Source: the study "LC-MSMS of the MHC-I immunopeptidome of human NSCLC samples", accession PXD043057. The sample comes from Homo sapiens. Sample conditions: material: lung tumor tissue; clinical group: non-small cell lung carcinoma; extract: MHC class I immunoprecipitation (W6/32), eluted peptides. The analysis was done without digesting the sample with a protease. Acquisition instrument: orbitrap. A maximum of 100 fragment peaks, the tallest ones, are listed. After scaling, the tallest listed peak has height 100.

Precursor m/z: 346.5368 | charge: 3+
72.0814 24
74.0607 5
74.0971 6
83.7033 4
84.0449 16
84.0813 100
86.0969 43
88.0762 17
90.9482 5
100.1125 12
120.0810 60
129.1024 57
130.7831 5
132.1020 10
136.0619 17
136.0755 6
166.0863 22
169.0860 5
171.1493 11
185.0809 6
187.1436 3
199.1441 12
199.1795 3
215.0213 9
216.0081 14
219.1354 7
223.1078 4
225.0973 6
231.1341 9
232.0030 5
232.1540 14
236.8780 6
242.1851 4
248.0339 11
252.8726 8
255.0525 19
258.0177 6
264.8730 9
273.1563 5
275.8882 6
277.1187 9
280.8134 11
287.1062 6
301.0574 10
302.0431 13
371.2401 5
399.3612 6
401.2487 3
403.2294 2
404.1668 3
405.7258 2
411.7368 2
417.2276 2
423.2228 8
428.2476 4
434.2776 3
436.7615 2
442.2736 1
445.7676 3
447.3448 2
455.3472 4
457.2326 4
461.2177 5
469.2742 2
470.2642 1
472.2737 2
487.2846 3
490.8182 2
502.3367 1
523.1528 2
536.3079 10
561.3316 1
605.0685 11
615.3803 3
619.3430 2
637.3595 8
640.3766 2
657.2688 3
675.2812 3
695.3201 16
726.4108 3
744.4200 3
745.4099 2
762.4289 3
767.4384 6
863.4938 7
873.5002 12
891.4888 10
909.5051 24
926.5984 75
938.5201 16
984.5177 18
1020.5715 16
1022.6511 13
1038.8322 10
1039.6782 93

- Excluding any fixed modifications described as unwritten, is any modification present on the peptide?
  No modification to report.

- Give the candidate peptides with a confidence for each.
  {"KSGKTLKEF": 0.99}

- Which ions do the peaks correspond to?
  K-17 immonium 84.0813; F immonium 120.0810; L/I immonium 86.0969; y8 909.5051; y1 166.0863; E-18 immonium 84.0449; y8-18 891.4888; y4 536.3079; y2-18 277.1187; y5 637.3595; y3 423.2228; T immonium 74.0607; b3 273.1563; b8-17^2+ 428.2476; b4 401.2487; b6 615.3803; y7-17^2+ 403.2294; y7^2+ 411.7368; y5-18 619.3430; b8^2+ 436.7615